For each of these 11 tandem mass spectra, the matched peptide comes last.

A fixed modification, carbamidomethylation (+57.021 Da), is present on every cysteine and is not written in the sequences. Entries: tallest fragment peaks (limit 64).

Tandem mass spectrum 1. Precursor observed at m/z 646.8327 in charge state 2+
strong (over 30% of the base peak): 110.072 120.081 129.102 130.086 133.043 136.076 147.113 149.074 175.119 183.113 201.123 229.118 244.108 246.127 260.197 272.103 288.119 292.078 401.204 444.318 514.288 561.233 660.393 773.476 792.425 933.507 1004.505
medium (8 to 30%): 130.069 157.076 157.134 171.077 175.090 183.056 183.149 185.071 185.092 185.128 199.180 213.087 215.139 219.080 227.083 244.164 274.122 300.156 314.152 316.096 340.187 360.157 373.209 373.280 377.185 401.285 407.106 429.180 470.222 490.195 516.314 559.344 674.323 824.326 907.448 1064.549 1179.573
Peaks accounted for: 147.113 -> y1 +K; 260.197 -> y2 +I; 373.280 -> y3 +I; 444.318 -> y4 +A; 559.344 -> y5 +D; 660.393 -> y6 +T; 773.476 -> y7 +I; 933.507 -> y8 +C; 1064.549 -> y9 +M; 1179.573 -> y10 +D; 229.118 -> b2 +LD; 360.157 -> b3 +M; 129.102 -> y1-H2O; 130.086 -> y1-NH3; 201.123 -> a2; 288.119 -> internal-TDA; 300.156 -> internal-DAI; 401.204 -> internal-ITDA; 407.106 -> internal-DMC; 490.195 -> internal-CITD; 133.043 -> imm C(cam)
Rank 1: LDMCITDAIIK
P(correct): 99%
Modified residues: only the fixed ones
Theoretical neutral mass: 1291.6516 Da

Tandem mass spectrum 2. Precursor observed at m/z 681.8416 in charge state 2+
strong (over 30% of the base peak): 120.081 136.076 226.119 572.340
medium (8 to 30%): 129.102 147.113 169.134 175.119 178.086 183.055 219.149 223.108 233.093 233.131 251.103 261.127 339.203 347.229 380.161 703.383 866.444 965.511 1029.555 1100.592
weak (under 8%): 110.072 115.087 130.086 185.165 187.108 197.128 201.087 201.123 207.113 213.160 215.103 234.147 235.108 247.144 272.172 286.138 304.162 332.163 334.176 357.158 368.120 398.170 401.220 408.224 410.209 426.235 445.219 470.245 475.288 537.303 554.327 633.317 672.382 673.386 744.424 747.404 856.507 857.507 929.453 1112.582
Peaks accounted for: 147.113 -> y1 +K; 234.147 -> y2 +S; 347.229 -> y3 +L; 475.288 -> y4 +Q; 572.340 -> y5 +P; 703.383 -> y6 +M; 866.444 -> y7 +Y; 965.511 -> y8 +V; 1112.582 -> y9 +F; 251.103 -> b2 +YS; 398.170 -> b3 +F; 129.102 -> y1-H2O; 130.086 -> y1-NH3; 554.327 -> y5-H2O; 233.093 -> b2-H2O; 380.161 -> b3-H2O; 223.108 -> a2; 201.123 -> internal-LS; 207.113 -> internal-SF-CO; 219.149 -> internal-FV-CO; 226.119 -> internal-PQ; 235.108 -> internal-SF; 247.144 -> internal-FV; 334.176 -> internal-SFV; 339.203 -> internal-PQL; 357.158 -> internal-MPQ; 410.209 -> internal-FVY; 426.235 -> internal-PQLS; 470.245 -> internal-MPQL; 120.081 -> imm F; 136.076 -> imm Y
Rank 1: YSFVYMPQLSK
P(correct): 99%
Modified residues: none
Theoretical neutral mass: 1361.6690 Da

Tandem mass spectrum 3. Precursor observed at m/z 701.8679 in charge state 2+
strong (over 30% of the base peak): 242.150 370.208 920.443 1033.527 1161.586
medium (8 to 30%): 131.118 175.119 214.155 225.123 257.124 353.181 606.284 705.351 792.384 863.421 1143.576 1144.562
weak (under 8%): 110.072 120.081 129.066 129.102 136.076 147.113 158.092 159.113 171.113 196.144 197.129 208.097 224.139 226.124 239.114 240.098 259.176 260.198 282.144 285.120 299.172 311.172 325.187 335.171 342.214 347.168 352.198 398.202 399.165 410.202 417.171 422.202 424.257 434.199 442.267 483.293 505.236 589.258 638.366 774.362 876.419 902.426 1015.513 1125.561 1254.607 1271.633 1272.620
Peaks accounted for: 175.119 -> y1 +R; 347.168 -> y3 +GD; 434.199 -> y4 +S; 505.236 -> y5 +A; 606.284 -> y6 +T; 705.351 -> y7 +V; 353.181 -> y7++; 792.384 -> y8 +S; 863.421 -> y9 +A; 920.443 -> y10 +G; 1033.527 -> y11 +I; 1161.586 -> y12 +Q; 242.150 -> b2 +LQ; 370.208 -> b3 +Q; 483.293 -> b4 +I; 158.092 -> y1-NH3; 417.171 -> y4-NH3; 589.258 -> y6-NH3; 902.426 -> y10-H2O; 1015.513 -> y11-H2O; 1143.576 -> y12-H2O; 1144.562 -> y12-NH3; 1271.633 -> y13-H2O; 1272.620 -> y13-NH3; 224.139 -> b2-H2O; 225.123 -> b2-NH3; 352.198 -> b3-H2O; 214.155 -> a2; 342.214 -> a3; 129.066 -> internal-GA; 171.113 -> internal-IG; 257.124 -> internal-QQ; 299.172 -> internal-QIG; 226.124 -> b2-NH3 M+1
Rank 1: LQQIGASVTASGDR
P(correct): 99%
Modified residues: none
Theoretical neutral mass: 1401.7212 Da

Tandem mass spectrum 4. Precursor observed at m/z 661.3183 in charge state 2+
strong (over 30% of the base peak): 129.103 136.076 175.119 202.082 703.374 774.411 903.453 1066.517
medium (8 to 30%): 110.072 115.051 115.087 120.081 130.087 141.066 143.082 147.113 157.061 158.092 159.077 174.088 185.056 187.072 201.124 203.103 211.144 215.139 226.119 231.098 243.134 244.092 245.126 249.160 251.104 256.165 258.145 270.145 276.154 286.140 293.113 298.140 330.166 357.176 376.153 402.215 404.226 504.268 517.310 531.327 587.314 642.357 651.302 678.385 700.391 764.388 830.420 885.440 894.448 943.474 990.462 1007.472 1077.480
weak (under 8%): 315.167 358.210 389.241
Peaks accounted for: 147.113 -> y1 +K; 276.154 -> y2 +E; 389.241 -> y3 +I; 504.268 -> y4 +D; 651.302 -> y5 +M[Oxidation]; 764.388 -> y6 +L; 1007.472 -> y8 +NE; 202.082 -> b2 +SN; 315.167 -> b3 +I; 129.103 -> y1-H2O; 130.087 -> y1-NH3; 258.145 -> y2-H2O; 700.391 -> y6-CH4SO; 943.474 -> y8-CH4SO; 185.056 -> b2-NH3; 298.140 -> b3-NH3; 174.088 -> a2; 357.176 -> internal-INE; 376.153 -> internal-LM[Oxidation]D
Rank 1: SNINELM[Oxidation]DIEK
P(correct): 99%
Modified residues: oxidation on M7
Theoretical neutral mass: 1320.6231 Da

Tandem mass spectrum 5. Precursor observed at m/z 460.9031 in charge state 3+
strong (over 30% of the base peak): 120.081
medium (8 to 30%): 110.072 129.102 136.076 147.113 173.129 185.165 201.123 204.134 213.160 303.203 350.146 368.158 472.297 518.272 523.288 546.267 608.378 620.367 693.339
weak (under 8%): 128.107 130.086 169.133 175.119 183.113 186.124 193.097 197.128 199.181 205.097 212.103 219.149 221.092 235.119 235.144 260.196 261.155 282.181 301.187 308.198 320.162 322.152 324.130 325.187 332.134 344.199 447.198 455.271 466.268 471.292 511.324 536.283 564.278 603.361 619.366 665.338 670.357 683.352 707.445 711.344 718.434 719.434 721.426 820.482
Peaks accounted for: 147.113 -> y1 +K; 204.134 -> y2 +G; 303.203 -> y3 +V; 466.268 -> y4 +Y; 523.288 -> y5 +G; 670.357 -> y6 +F; 368.158 -> b3 +ETH; 564.278 -> b5 +PV; 711.344 -> b6 +F; 129.102 -> y1-H2O; 130.086 -> y1-NH3; 186.124 -> y2-H2O; 350.146 -> b3-H2O; 447.198 -> b4-H2O; 546.267 -> b5-H2O; 693.339 -> b6-H2O; 536.283 -> a5; 683.352 -> a6; 169.133 -> internal-PV-CO; 193.097 -> internal-GY-CO; 197.128 -> internal-PV; 205.097 -> internal-FG; 221.092 -> internal-GY; 235.119 -> internal-HP; 320.162 -> internal-GYV; 344.199 -> internal-PVF; 110.072 -> imm H; 120.081 -> imm F; 136.076 -> imm Y
Rank 1: ETHPVFFGYVGK
P(correct): 99%
Modified residues: none
Theoretical neutral mass: 1379.6874 Da

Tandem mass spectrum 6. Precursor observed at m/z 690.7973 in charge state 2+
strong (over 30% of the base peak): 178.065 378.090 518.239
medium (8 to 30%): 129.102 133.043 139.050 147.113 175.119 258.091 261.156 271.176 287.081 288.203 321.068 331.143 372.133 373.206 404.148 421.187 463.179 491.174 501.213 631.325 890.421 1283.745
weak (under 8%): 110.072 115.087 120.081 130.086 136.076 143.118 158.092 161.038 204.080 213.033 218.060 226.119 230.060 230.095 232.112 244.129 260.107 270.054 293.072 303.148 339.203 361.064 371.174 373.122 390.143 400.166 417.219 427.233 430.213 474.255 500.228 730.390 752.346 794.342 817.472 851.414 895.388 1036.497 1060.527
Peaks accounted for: 147.113 -> y1 +K; 261.156 -> y2 +N; 421.187 -> y3 +C; 518.239 -> y4 +P; 631.325 -> y5 +L; 730.390 -> y6 +V; 890.421 -> y7 +C; 1060.527 -> y9 +GI; 321.068 -> b2 +CC; 378.090 -> b3 +G; 491.174 -> b4 +I; 129.102 -> y1-H2O; 130.086 -> y1-NH3; 244.129 -> y2-NH3; 500.228 -> y4-H2O; 501.213 -> y4-NH3; 133.043 -> a1; 293.072 -> a2; 463.179 -> a4; 218.060 -> internal-CG; 230.095 -> internal-PC-CO; 232.112 -> internal-CV-CO; 258.091 -> internal-PC; 260.107 -> internal-CV; 331.143 -> internal-CGI; 371.174 -> internal-LPC; 372.133 -> internal-PCN; 430.213 -> internal-GICV
Rank 1: CCGICVLPCNK
P(correct): 99%
Modified residues: only the fixed ones
Theoretical neutral mass: 1379.5818 Da

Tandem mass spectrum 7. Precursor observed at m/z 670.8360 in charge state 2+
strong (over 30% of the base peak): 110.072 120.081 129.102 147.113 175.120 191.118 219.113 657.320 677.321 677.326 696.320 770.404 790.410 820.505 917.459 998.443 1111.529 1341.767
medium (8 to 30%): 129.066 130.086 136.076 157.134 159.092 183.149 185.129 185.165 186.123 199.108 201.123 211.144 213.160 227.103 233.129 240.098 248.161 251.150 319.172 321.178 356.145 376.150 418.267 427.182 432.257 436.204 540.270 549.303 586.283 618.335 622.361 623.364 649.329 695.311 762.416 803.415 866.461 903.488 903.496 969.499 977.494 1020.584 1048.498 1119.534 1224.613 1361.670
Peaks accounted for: 147.113 -> y1 +K; 248.161 -> y2 +T; 418.267 -> y4 +AV; 622.361 -> y6 +GF; 219.113 -> b2 +AF; 129.102 -> y1-H2O; 130.086 -> y1-NH3; 191.118 -> a2; 120.081 -> imm F; 159.092 -> imm W
Rank 1: AFEQGWGFAVTK
P(correct): 90%
Modified residues: none
Theoretical neutral mass: 1339.6561 Da

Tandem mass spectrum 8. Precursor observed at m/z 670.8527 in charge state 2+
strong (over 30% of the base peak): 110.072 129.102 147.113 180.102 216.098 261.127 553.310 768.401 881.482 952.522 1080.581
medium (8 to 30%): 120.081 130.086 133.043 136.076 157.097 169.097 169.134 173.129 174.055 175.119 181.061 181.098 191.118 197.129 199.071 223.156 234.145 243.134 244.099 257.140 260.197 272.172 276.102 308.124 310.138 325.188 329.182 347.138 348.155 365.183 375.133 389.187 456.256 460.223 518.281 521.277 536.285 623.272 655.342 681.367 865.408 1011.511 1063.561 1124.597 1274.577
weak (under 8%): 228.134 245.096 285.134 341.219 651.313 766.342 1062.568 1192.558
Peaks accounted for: 175.119 -> y1 +R; 272.172 -> y2 +P; 456.256 -> y4 +PS; 553.310 -> y5 +P; 681.367 -> y6 +Q; 768.401 -> y7 +S; 881.482 -> y8 +L; 952.522 -> y9 +A; 1080.581 -> y10 +Q; 261.127 -> b2 +LM[Oxidation]; 389.187 -> b3 +Q; 460.223 -> b4 +A; 536.285 -> y5-NH3; 1062.568 -> y10-H2O; 1063.561 -> y10-NH3; 197.129 -> b2-CH4SO; 325.188 -> b3-CH4SO; 329.182 -> internal-LSQ; 347.138 -> internal-M[Oxidation]QA
Rank 1: LM[Oxidation]QALSQPPSPR
P(correct): 99%
Modified residues: oxidation on M2
Theoretical neutral mass: 1339.6918 Da

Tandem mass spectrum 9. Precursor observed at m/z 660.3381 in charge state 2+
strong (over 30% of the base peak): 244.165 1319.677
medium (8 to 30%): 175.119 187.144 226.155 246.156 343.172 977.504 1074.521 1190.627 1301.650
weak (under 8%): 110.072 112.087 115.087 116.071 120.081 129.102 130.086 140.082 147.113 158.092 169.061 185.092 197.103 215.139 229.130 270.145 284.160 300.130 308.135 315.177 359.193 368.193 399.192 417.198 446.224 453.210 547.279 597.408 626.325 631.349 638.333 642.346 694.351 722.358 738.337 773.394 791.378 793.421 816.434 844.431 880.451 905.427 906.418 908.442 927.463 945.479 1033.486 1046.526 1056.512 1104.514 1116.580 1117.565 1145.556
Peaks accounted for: 175.119 -> y1 +R; 246.156 -> y2 +A; 547.279 -> y5 +ATE; 694.351 -> y6 +F; 793.421 -> y7 +V; 880.451 -> y8 +S; 977.504 -> y9 +P; 1190.627 -> y11 +GR; 343.172 -> b3 +EGR; 626.325 -> b6 +PSV; 773.394 -> b7 +F; 844.431 -> b8 +A; 945.479 -> b9 +T; 1074.521 -> b10 +E; 1145.556 -> b11 +A; 158.092 -> y1-NH3; 229.130 -> y2-NH3; 1116.580 -> y10-NH3; 169.061 -> b2-H2O; 927.463 -> b9-H2O; 1056.512 -> b10-H2O; 315.177 -> a3; 816.434 -> a8; 1046.526 -> a10; 1117.565 -> a11; 1319.677 -> precursor; 284.160 -> internal-PSV; 112.087 -> imm R-NH3; 120.081 -> imm F
Rank 1: EGRPSVFATEAR
P(correct): 99%
Modified residues: none
Theoretical neutral mass: 1318.6630 Da

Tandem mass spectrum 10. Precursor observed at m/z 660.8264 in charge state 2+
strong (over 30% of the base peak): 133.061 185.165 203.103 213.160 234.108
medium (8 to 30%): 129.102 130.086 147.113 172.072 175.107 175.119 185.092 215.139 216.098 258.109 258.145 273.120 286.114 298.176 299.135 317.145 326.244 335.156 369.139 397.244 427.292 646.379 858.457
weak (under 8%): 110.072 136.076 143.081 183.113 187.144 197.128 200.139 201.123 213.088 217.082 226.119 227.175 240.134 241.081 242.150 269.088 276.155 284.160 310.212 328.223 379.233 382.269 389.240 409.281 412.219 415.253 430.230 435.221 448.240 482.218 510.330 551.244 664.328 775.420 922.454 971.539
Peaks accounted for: 147.113 -> y1 +K; 276.155 -> y2 +E; 389.240 -> y3 +L; 646.379 -> y6 +GSL; 775.420 -> y7 +E; 922.454 -> y8 +M[Oxidation]; 172.072 -> b2 +NG; 286.114 -> b3 +N; 129.102 -> y1-H2O; 130.086 -> y1-NH3; 258.145 -> y2-H2O; 858.457 -> y8-CH4SO; 971.539 -> y9-CH4SO; 269.088 -> b3-NH3
Rank 1: NGNIM[Oxidation]EGSLLEK
P(correct): 90%
Modified residues: oxidation on M5
Theoretical neutral mass: 1319.6391 Da

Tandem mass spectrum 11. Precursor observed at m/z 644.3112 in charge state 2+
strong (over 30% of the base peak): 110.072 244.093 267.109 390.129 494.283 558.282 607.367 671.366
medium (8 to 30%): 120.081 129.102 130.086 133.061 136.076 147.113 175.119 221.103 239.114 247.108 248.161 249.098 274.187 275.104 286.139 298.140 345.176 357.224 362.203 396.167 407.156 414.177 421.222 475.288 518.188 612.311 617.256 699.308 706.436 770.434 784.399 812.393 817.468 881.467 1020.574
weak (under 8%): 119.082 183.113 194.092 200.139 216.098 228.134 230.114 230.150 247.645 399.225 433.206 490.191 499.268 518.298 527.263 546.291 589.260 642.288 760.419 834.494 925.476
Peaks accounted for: 175.119 -> y1 +R; 274.187 -> y2 +V; 421.222 -> y3 +M[Oxidation]; 558.282 -> y4 +H; 671.366 -> y5 +L; 770.434 -> y6 +V; 275.104 -> b2 +[Gln->pyro-Glu]-QY; 390.129 -> b3 +D; 518.188 -> b4 +Q; 617.256 -> b5 +V; 357.224 -> y3-CH4SO; 494.283 -> y4-CH4SO; 607.367 -> y5-CH4SO; 706.436 -> y6-CH4SO; 834.494 -> y7-CH4SO; 881.467 -> y7-NH3; 247.108 -> a2; 490.191 -> a4; 589.260 -> a5; 612.311 -> precursor-CH4SO++; 407.156 -> internal-YDQ; 110.072 -> imm H; 136.076 -> imm Y
Rank 1: [Gln->pyro-Glu]-QYDQVLHM[Oxidation]VR
P(correct): 99%
Modified residues: cyclisation to pyroglutamate on the N-terminus and oxidation on M8
Theoretical neutral mass: 1286.6078 Da

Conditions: Organisms in this study: Spodoptera frugiperda and Trichoplusia ni. Proteins were cut into peptides with trypsin. Multiply charged fragments may be listed at their singly charged m/z, since the data were charge-deconvoluted.